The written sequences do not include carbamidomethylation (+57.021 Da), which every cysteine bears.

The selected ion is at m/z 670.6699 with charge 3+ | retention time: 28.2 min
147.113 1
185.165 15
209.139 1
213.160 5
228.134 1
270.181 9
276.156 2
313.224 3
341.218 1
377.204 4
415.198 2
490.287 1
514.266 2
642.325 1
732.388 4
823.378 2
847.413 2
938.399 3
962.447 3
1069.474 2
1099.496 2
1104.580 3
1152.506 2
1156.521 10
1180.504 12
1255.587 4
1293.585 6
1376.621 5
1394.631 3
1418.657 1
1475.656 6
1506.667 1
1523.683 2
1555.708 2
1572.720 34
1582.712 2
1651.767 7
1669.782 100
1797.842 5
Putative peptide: LVGAPPGYVGHDDGGQLTEK, very strong
Modifications: none
Chemical formula: C88H136N24O30
Intensity explained: 81%
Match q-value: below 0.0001
Source protein: ATP-dependent Clp protease ATP-binding subunit ClpC (clpC, Q99W78)
Observed mass: 2008.988 Da
Order taken from the database: L1-V2, P6-G7, G14-Q16
Peak annotations:
147.113 1 y1
185.165 15 a2
209.139 1 n/a
213.160 5 b2
228.134 1 VGA internal
270.181 9 b3
276.156 2 y2
313.224 3 a4
341.218 1 b4
377.204 4 y3
415.198 2 PPGY internal
490.287 1 y4
514.266 2 PPGYV internal
642.325 1 n/a
732.388 4 y7
823.378 2 n/a
847.413 2 y8
938.399 3 n/a
962.447 3 y9
1069.474 2 n/a
1099.496 2 y10
1104.580 3 n/a
1152.506 2 n/a
1156.521 10 y11
1180.504 12 n/a
1255.587 4 y12
1293.585 6 n/a
1376.621 5 n/a
1394.631 3 n/a
1418.657 1 y13
1475.656 6 n/a
1506.667 1 n/a
1523.683 2 n/a
1555.708 2 y15-NH3
1572.720 34 y15
1582.712 2 n/a
1651.767 7 y16-H2O
1669.782 100 y16
1797.842 5 y18

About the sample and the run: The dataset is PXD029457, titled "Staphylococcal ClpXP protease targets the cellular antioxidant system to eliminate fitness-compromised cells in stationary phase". The biological source of the sample is Staphylococcus aureus. Proteolysis: trypsin. The experiment used Orbitrap Fusion Lumos as its mass spectrometer.